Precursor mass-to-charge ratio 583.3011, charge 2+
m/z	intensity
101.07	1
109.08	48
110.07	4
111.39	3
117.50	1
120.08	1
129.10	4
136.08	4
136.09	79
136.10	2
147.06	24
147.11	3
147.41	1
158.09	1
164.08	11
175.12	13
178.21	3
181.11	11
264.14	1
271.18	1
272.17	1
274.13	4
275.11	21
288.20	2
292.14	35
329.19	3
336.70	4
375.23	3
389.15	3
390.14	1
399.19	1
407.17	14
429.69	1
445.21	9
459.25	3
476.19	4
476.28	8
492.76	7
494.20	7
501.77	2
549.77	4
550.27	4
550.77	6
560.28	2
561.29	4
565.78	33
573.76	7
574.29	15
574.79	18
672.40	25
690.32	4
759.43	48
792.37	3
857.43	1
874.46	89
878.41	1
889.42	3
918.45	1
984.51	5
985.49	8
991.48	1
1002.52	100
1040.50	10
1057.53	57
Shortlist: {"[Delta:H(2)C(2)]-HQDSPVTSLR": "moderate, 80%", "anything else": "very low, 20%"}
Annotation:
101.07	1	Q immonium
109.08	48	unknown
110.07	4	H immonium
111.39	3	unknown
117.50	1	unknown
120.08	1	unknown
129.10	4	unknown
136.08	4	unknown
136.09	79	a1
136.10	2	unknown
147.06	24	unknown
147.11	3	unknown
147.41	1	unknown
158.09	1	y1-NH3
164.08	11	b1
175.12	13	y1
178.21	3	unknown
181.11	11	unknown
264.14	1	a2
271.18	1	y2-NH3
272.17	1	unknown
274.13	4	b2-H2O
275.11	21	b2-NH3
288.20	2	y2
292.14	35	b2
329.19	3	unknown
336.70	4	y6++
375.23	3	y3
389.15	3	b3-H2O
390.14	1	b3-NH3
399.19	1	int(DSPV)
407.17	14	b3
429.69	1	unknown
445.21	9	unknown
459.25	3	y4-NH3
476.19	4	b4-H2O
476.28	8	y4
492.76	7	y9-H2O++
494.20	7	b4
501.77	2	y9++
549.77	4	unknown
550.27	4	unknown
550.77	6	unknown
560.28	2	unknown
561.29	4	unknown
565.78	33	unknown
573.76	7	unknown
574.29	15	precursor-H2O++
574.79	18	precursor-NH3++
672.40	25	y6
690.32	4	b6
759.43	48	y7
792.37	3	unknown
857.43	1	unknown
874.46	89	y8
878.41	1	b8
889.42	3	unknown
918.45	1	unknown
984.51	5	y9-H2O
985.49	8	y9-NH3
991.48	1	b9
1002.52	100	y9
1040.50	10	unknown
1057.53	57	unknown

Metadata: Experimental condition: run type: standard; material: synthetic tryptic peptide pool. Instrument: Orbitrap Fusion ETD (fragmentation by HCD). The sample consists of synthetic peptides.